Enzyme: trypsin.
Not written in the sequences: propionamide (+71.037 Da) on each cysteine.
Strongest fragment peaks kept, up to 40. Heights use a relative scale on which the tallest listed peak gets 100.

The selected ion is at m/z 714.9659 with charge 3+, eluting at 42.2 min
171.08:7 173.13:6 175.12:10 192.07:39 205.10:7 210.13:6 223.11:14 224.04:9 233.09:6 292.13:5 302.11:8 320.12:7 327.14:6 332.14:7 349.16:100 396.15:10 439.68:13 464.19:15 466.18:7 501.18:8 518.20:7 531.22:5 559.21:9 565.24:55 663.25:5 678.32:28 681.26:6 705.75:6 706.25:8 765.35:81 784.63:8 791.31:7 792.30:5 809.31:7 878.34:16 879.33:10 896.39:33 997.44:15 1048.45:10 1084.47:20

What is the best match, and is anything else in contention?
QTNCYQSYSTMSITDCR
Match probability: 99%

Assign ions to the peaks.
349.16 -> y(2); 765.35 -> y(6); 565.24 -> y(4); 896.39 -> y(7); 678.32 -> y(5); 1084.47 -> y(9); 878.34 -> b(7)-H2O; 464.19 -> y(3); 997.44 -> y(8); 175.12 -> y(1); 879.33 -> b(7)-NH3; 302.11 -> int. STM-H2O; 501.18 -> b(4)-NH3; 518.20 -> b(4); 809.31 -> b(6); 466.18 -> int. CYQ; 320.12 -> int. STM; 791.31 -> b(6)-H2O; 205.10 -> int. TM-CO; 332.14 -> y(2)-NH3; 233.09 -> int. TM; 681.26 -> b(5); 663.25 -> b(5)-H2O; 792.30 -> b(6)-NH3; 292.13 -> int. YQ

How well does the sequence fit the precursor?
Compared with the calculated m/z (714.9678), the error amounts to -2.7 ppm.

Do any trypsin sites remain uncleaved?
Zero.